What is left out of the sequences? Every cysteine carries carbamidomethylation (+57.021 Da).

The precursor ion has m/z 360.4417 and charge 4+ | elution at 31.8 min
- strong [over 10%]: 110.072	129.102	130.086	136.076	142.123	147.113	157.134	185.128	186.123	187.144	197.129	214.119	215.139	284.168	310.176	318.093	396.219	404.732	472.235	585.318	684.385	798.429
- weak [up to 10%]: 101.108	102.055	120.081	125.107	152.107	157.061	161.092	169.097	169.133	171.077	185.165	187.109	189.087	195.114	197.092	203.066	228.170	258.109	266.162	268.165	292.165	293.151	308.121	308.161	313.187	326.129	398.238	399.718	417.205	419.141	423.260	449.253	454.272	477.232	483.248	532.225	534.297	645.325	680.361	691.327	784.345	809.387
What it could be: {"LTSDDVKEQIYK": "99%"}
Modified residues: none
Elemental formula: C63H103N15O23
Monoisotopic mass: 1437.7351 Da
Mass error: +1.8 ppm
Intensity explained: 52%
Bonds covered: 7 of 11
Protein match: Small ribosomal subunit protein uS15 (RPS13, P62277)
Taxon: Homo sapiens
Neutral mass: 1437.738 Da
Order taken from the database: L1-T2, S3-D5, E8-Q9
Assigned peaks: y1-H2O at 129.102, y2 at 310.176, y1 at 147.113, imm Y at 136.076, y1-NH3 at 130.086, a2 at 187.144, b2 at 215.139, b2-H2O at 197.129, y6 2+ at 404.732, internal-SDD at 318.093, y6-NH3 2+ at 396.219, y5 at 680.361, y2-H2O at 292.165, b5 at 532.225, internal-TSDD at 419.141, imm E at 102.055, y3 at 423.260, y4-NH3 at 534.297, y2-NH3 at 293.151, imm K at 101.108

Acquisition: Sample from Homo sapiens. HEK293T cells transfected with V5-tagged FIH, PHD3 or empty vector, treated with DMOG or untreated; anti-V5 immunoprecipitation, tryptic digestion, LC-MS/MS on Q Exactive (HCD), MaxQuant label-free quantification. Experimental condition: strain: HEK293T; medium: DMEM with 10% fetal calf serum and 2 mM glutamine; method: Q Exactive, HCD, label-free. The protein sample was treated with trypsin for digestion. The technique used to fragment the peptides was HCD.